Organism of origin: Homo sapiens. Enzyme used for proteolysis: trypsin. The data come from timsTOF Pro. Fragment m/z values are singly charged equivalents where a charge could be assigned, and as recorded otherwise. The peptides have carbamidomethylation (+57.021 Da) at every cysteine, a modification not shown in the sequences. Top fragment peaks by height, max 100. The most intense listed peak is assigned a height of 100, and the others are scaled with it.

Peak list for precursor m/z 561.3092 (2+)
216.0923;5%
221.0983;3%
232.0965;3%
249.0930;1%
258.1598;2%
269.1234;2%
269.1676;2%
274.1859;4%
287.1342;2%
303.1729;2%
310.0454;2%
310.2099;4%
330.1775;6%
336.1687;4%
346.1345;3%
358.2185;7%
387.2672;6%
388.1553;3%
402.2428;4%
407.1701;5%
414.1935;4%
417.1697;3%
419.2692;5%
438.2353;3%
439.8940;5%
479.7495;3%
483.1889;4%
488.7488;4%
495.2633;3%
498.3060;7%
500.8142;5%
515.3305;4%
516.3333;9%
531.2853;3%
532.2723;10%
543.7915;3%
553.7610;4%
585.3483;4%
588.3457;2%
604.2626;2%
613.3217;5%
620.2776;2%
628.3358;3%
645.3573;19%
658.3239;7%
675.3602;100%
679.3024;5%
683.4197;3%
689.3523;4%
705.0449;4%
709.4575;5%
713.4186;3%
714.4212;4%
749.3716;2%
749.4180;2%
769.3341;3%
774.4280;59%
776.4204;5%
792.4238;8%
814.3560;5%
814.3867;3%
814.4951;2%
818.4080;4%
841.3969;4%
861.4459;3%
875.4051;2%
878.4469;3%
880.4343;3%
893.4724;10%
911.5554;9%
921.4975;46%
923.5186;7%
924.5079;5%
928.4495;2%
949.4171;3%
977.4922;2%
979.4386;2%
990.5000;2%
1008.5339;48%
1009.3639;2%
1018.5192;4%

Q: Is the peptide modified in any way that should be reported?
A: No reportable modification.

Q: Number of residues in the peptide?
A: It contains 9 residues.

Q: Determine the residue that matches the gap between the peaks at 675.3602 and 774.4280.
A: A residue mass of 99.0684, that of valine (V), matches the observed gap of 99.0678.

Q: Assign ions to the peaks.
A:
m/z 274.1859: y(2)
m/z 387.2672: y(3)
m/z 515.3305: y(4)
m/z 675.3602: y(5)
m/z 774.4280: y(6)
m/z 921.4975: y(7)
m/z 1008.5339: y(8)
m/z 498.3060: y(4)-NH3
m/z 330.1775: b(3)-H2O

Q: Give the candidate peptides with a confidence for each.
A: ISFVCQIVR [99%]

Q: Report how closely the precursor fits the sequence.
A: Expected m/z 561.3104; deviation -2.2 ppm.

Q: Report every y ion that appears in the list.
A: y2, y3, y4, y5, y6, y7 and y8.

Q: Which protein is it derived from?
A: Dedicator of cytokinesis protein 1 (DOCK1, Q14185), residues 295 to 303.